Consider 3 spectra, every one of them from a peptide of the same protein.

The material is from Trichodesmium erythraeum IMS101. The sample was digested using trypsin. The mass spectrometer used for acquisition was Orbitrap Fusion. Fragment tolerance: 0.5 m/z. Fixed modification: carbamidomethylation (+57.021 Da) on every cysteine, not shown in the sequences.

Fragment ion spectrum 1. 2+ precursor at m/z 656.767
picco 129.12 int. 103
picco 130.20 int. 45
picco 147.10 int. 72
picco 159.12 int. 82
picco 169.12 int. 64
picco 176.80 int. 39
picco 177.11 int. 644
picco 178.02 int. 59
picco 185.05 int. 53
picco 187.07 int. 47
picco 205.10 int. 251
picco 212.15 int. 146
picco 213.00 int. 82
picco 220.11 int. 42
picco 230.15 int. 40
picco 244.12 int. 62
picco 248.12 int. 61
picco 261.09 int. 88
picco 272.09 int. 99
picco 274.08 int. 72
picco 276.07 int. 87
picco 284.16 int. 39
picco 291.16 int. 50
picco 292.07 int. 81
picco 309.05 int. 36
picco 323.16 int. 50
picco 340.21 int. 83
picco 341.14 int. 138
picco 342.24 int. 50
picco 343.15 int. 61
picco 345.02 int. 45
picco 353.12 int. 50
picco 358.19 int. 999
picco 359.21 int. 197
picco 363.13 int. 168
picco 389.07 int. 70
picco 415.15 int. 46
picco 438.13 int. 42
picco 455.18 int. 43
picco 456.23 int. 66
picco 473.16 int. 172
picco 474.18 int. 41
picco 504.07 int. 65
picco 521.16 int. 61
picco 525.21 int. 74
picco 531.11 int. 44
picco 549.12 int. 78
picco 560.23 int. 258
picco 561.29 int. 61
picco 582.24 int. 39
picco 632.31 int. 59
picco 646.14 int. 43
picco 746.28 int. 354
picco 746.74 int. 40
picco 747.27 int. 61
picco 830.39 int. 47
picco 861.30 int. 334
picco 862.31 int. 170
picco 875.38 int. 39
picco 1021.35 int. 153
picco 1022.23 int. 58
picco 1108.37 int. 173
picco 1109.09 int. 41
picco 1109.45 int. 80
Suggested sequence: GFSCDWSDPNK (prob. 99%)
Fragment matches: {"129.12": "y1-H2O", "147.10": "y1", "159.12": "imm. W", "177.11": "a2", "187.07": "b2-H2O", "205.10": "b2", "244.12": "y2-NH3", "261.09": "y2", "274.08": "b3-H2O", "292.07": "b3", "340.21": "y3-H2O", "341.14": "y3-NH3", "358.19": "y3", "359.21": "y3 isotope", "455.18": "y4-H2O", "456.23": "y4-NH3", "473.16": "y4", "474.18": "y4 isotope", "549.12": "b5-H2O", "560.23": "y5", "561.29": "y5 isotope", "746.28": "y6", "861.30": "y7", "862.31": "y7 isotope", "1021.35": "y8", "1022.23": "y8 isotope", "1108.37": "y9"}

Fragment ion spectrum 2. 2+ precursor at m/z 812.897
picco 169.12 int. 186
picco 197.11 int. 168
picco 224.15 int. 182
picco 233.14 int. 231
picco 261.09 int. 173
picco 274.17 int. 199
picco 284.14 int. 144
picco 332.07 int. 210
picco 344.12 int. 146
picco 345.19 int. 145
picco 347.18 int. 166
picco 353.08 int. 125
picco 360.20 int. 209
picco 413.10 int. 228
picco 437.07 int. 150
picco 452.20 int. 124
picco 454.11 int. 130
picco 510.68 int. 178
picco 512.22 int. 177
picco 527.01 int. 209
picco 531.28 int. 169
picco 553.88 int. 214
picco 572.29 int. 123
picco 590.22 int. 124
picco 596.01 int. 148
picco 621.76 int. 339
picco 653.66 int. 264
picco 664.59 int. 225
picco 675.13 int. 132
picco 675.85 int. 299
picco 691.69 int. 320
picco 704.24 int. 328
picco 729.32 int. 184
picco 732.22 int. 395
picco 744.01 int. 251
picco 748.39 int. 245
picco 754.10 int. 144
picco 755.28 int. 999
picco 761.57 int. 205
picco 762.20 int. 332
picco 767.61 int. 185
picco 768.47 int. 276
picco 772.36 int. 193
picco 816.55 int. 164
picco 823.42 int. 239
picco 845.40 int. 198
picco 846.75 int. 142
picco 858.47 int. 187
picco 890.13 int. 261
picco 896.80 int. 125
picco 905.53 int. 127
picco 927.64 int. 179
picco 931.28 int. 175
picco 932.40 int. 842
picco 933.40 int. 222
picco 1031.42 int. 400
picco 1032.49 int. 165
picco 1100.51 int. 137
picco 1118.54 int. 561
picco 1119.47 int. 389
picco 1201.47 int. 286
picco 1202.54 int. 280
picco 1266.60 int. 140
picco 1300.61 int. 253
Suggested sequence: YPVM[+15.9949]SVSIAEEEVR (prob. 99%)
Fragment matches: {"233.14": "a2", "261.09": "b2", "274.17": "y2", "332.07": "a3", "360.20": "b3", "675.13": "b6-H2O", "732.22": "y6", "762.20": "b7-H2O", "845.40": "y7", "932.40": "y8", "933.40": "y8 isotope", "1031.42": "y9", "1032.49": "y9 isotope", "1100.51": "y10-H2O", "1118.54": "y10", "1119.47": "y10 isotope"}

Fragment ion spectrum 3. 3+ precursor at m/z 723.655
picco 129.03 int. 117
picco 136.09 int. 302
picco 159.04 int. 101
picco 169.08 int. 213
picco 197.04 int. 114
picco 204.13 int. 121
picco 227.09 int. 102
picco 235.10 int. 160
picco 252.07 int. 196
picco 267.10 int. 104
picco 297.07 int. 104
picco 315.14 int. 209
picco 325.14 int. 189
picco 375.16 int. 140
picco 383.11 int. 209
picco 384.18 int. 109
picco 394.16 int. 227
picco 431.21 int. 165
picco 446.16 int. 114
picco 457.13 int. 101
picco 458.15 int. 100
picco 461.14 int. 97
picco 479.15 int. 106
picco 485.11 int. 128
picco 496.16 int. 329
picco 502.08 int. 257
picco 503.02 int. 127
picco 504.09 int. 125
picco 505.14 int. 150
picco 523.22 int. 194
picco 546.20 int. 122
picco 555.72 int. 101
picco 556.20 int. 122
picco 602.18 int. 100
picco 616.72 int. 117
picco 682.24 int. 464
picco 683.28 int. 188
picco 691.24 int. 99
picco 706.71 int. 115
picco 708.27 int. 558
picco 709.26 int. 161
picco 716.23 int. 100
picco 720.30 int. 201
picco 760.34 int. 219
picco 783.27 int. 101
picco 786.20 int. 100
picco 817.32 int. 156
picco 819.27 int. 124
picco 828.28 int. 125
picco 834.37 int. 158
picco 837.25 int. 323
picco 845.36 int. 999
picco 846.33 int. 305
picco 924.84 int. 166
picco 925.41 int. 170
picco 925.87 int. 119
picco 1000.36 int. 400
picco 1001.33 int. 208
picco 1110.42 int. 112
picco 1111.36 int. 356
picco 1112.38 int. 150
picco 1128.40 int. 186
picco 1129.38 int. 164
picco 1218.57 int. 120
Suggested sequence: NHMLWYPVQYEGQECSK (prob. 99%)
Fragment matches: {"129.03": "y1-H2O", "136.09": "imm. Y", "159.04": "imm. W", "252.07": "b2", "383.11": "b3", "394.16": "y3", "479.15": "b4-NH3", "496.16": "b4", "505.14": "y4-H2O", "523.22": "y4", "682.24": "b5", "683.28": "b5 isotope", "691.24": "y6-NH3", "708.27": "y6", "709.26": "y6 isotope", "760.34": "b12++", "817.32": "a6", "819.27": "y7-H2O", "828.28": "b6-NH3 or y13-H2O++", "837.25": "y7 or y13++", "845.36": "b6", "846.33": "b6 isotope", "925.41": "b7-NH3", "1000.36": "y8", "1001.33": "y8 isotope", "1110.42": "y9-H2O", "1111.36": "y9-NH3", "1112.38": "y9-NH3 isotope", "1128.40": "y9", "1129.38": "y9 isotope"}

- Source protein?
  Extracellular ligand-binding receptor (Tery_0130, Q11A49).

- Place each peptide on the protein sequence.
  NHMLWYPVQYEGQECSK (131-147), YPVMSVSIAEEEVR (259-272), GFSCDWSDPNK (407-417).

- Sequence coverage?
  Together they cover 42 out of 423 residues (10%).